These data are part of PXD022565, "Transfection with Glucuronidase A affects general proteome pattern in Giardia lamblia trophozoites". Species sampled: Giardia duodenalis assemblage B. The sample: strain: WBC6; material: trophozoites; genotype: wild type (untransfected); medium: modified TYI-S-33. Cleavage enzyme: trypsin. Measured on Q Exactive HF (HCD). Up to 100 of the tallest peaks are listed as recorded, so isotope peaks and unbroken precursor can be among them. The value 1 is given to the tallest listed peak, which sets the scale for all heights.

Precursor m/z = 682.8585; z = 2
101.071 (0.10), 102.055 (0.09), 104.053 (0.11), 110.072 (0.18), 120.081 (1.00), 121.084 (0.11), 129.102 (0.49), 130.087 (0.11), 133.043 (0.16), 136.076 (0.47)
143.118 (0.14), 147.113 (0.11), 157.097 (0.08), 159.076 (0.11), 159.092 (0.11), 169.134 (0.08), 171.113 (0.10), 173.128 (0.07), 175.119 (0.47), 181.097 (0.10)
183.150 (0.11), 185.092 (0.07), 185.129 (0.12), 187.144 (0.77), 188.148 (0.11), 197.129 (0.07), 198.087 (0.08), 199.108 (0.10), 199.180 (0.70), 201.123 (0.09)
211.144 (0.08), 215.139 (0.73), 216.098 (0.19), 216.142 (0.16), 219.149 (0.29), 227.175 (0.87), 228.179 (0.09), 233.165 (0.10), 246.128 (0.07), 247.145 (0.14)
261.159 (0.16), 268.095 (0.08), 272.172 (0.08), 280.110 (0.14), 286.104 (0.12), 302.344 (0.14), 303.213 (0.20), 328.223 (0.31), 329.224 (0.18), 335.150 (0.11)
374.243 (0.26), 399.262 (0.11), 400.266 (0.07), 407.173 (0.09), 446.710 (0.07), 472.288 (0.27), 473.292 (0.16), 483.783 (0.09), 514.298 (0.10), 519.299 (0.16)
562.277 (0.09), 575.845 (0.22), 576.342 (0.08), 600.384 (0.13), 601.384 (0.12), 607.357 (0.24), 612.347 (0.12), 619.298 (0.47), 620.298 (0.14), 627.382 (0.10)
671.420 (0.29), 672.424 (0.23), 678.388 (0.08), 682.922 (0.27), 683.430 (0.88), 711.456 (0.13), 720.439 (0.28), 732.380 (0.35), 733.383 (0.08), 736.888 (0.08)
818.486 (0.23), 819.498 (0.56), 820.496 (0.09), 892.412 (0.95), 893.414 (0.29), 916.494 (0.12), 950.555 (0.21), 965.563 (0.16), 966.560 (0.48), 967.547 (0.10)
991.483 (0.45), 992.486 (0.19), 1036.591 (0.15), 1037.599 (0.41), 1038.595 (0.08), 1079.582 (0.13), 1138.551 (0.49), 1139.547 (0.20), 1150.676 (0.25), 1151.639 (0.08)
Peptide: ILFVC(+57.02)LGNIC(+57.02)R
ID confidence: 90%
Modifications: carbamidomethylation on C5 and carbamidomethylation on C10
Formula: C60H101N17O15S2
Theoretical neutral mass: 1363.7104 Da
Error: -5.9 ppm
Explained intensity: 35%
Cleavages seen: 8 of 10
Residues the ladder does not order: N8-I9
Peak assignments:
175.119	y(1)
335.150	y(2)
562.277	y(4)
619.298	y(5)
732.380	y(6)
892.412	y(7)
446.710	y(7)++
991.483	y(8)
1138.551	y(9)
227.175	b(2)
374.243	b(3)
199.180	a(2)
407.173	internal FVC(+57.02)
120.081	immonium F
133.043	immonium C(cam)
121.084	immonium F iso1
228.179	b(2) iso1
620.298	y(5) iso1
733.383	y(6) iso1
893.414	y(7) iso1
992.486	y(8) iso1
1139.547	y(9) iso1
Probably mixed in: TLLAFFAKPSLR (2+), giving b(2) 215.139, b(3) 328.223, b(4) 399.262, y(4) 472.288, y(5) 600.384, y(6) 671.420, y(7) 818.486, y(8) 965.563, y(9) 1036.591